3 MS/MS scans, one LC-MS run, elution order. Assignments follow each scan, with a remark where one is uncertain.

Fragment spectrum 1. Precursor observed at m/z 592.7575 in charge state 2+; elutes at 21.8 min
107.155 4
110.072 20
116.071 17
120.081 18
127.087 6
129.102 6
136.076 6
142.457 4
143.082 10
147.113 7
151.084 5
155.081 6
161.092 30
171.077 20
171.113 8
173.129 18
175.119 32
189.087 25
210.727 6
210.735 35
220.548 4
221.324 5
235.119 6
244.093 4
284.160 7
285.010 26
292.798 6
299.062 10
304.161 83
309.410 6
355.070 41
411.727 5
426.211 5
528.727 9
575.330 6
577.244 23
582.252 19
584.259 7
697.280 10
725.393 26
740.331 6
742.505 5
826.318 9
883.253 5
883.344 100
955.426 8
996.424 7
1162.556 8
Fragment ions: no assignments
Matches: not identified
Observed mass: 1183.500 Da

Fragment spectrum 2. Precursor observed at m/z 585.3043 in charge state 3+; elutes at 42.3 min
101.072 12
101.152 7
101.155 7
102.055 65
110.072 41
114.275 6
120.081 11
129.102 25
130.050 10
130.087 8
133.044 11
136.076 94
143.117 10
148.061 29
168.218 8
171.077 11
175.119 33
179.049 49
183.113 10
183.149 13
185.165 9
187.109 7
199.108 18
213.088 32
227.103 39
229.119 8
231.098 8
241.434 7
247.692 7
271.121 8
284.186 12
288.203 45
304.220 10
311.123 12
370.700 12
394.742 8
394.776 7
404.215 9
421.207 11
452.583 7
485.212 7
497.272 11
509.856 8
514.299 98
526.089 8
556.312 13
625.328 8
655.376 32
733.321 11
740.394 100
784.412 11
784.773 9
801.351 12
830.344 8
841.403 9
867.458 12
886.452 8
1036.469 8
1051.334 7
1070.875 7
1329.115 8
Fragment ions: no assignments
Matches: no reliable match
Observed mass: 1752.891 Da

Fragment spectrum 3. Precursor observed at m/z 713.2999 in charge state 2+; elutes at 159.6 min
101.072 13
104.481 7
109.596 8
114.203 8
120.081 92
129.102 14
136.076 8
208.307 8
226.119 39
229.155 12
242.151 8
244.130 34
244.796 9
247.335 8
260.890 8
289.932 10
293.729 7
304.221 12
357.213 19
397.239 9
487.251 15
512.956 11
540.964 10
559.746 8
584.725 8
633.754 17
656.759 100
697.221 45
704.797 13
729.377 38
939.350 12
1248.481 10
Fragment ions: no assignments
Matches: no confident match
Observed mass: 1424.585 Da

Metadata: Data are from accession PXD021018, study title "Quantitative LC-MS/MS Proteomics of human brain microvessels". organism=Homo sapiens. Proteolytic enzyme: trypsin. MS instrument: Q Exactive HF | fragmentation: HCD.